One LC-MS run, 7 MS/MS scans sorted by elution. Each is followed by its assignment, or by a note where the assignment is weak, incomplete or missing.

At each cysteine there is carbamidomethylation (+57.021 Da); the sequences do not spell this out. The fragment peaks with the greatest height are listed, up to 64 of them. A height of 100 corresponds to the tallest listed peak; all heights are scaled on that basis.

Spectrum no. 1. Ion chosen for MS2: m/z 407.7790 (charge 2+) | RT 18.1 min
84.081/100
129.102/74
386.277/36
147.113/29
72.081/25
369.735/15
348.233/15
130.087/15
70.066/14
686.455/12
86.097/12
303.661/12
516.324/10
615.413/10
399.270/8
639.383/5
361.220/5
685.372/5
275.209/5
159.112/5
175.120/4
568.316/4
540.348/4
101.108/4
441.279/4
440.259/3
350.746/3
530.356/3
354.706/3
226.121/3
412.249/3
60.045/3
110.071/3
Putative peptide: KAAGIVKK
Est. probability: 0.90
Modified residues: none
Observed mass: 813.543 Da
Peak assignments:
- y1, 147.113
- y2, 275.209
- y6, 615.413
- y7, 686.455
- b5, 441.279
- b6, 540.348
- y1-H2O, 129.102
- y1-NH3, 130.087
- a1, 101.108
- parent-NH3++, 399.270
- immonium V, 72.081
- immonium K-NH3, 84.081
- immonium L/I, 86.097

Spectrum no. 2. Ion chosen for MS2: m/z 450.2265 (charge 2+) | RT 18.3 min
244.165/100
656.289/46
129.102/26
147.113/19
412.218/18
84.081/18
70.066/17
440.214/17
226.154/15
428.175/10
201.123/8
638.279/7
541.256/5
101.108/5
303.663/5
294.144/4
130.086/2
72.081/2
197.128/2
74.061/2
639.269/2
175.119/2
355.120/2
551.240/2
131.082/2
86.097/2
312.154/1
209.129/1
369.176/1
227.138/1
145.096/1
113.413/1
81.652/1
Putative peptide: GPVGTEDPK
Est. probability: 0.30
Observed mass: 898.438 Da
Peak assignments:
- y1, 147.113
- y2, 244.165
- b5, 412.218
- b6, 541.256
- b7, 656.289
- y1-H2O, 129.102
- y1-NH3, 130.086
- y2-NH3, 227.138
- b7-H2O, 638.279
- a3, 226.154
- internal PV, 197.128
- immonium P, 70.066
- immonium V, 72.081
- immonium T, 74.061
- immonium K-NH3, 84.081
- immonium K, 101.108

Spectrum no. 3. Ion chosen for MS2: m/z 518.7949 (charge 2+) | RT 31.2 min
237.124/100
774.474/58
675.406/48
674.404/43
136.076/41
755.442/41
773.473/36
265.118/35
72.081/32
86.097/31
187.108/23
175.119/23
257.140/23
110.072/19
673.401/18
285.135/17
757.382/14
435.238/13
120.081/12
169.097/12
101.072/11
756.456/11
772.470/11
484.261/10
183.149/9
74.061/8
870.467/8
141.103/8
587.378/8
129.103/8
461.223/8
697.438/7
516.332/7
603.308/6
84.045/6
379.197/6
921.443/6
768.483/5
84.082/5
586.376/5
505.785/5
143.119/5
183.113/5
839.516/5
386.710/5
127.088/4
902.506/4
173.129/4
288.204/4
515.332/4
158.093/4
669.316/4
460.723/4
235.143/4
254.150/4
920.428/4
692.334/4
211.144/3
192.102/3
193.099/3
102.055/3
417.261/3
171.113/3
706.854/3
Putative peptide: unassigned
Observed mass: 1035.575 Da

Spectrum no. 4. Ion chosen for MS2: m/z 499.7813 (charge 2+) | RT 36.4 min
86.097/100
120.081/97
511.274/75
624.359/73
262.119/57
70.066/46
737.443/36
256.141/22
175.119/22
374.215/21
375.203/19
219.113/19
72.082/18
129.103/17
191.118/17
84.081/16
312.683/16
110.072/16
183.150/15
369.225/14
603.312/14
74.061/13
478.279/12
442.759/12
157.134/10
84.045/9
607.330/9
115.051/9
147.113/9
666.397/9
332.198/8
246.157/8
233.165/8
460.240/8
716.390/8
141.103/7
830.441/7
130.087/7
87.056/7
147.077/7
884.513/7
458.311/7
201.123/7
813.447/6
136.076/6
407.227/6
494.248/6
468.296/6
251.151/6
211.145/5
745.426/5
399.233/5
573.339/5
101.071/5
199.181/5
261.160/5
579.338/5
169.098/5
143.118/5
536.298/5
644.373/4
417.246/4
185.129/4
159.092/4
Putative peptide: GGFIRPHSK
Est. probability: 0.25
Also possible: GGFIPRHSK - 0.05
The peaks leave doubt about the order of one residue pair.
Observed mass: 997.548 Da
Peak assignments (first sequence):
- y1, 147.113
- y5, 624.359
- y5++, 312.683
- y6, 737.443
- y6++, 369.225
- y7, 884.513
- y7++, 442.759
- b2, 115.051
- b3, 262.119
- b4, 375.203
- y1-H2O, 129.103
- y1-NH3, 130.087
- y5-NH3, 607.330
- a2, 87.056
- internal FI-CO, 233.165
- internal FI, 261.160
- immonium P, 70.066
- immonium K-NH3, 84.081
- immonium L/I, 86.097
- immonium H, 110.072
- immonium F, 120.081
Probably mixed in: ALPLADIER (2+, m/z 499.29): y1 175.119, b2 185.129, y3 417.246, y5 603.312, y6 716.390, y7 813.447

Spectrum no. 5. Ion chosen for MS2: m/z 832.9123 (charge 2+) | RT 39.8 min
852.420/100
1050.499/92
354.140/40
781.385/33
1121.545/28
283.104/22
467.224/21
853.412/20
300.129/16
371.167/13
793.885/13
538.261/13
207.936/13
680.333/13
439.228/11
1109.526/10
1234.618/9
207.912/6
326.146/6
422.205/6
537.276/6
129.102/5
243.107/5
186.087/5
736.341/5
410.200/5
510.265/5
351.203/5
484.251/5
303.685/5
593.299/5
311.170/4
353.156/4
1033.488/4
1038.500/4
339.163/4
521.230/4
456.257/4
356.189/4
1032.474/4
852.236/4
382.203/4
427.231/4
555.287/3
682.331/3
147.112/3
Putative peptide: no reliable match
Observed mass: 1663.810 Da

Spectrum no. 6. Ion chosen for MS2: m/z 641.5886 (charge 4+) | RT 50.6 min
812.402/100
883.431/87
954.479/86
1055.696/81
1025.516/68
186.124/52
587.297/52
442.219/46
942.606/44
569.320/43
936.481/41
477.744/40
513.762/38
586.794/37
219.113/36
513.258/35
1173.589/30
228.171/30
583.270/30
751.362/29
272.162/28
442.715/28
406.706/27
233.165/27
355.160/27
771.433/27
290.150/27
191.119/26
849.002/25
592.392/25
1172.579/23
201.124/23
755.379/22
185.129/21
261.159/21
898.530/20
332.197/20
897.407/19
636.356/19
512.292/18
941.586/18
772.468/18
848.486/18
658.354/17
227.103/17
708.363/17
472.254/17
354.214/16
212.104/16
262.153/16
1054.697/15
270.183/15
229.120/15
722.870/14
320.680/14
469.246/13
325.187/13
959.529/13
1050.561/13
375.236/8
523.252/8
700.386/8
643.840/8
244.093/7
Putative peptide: unassigned
Observed mass: 2562.325 Da

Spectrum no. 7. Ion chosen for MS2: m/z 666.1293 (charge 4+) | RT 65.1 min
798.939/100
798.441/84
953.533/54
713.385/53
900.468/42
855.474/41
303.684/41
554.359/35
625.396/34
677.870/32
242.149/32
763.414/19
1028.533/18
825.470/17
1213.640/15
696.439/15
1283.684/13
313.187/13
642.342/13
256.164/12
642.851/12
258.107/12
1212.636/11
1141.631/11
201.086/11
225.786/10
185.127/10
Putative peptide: none found
Observed mass: 2660.488 Da

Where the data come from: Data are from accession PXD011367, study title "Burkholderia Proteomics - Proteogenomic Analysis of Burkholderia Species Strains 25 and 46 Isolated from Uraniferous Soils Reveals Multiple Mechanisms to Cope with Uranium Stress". The sample was obtained from Burkholderia sp. H5.7(2011). Experimental condition: strain: SRS-46; genome: SAMN08567954; material: cells; treatment: untreated (no uranium); dose: 0 µM uranium; time: 1 day; medium: 4 M medium with 0.04% yeast extract. Proteins were digested with trypsin. For these measurements the instrument was Q Exactive.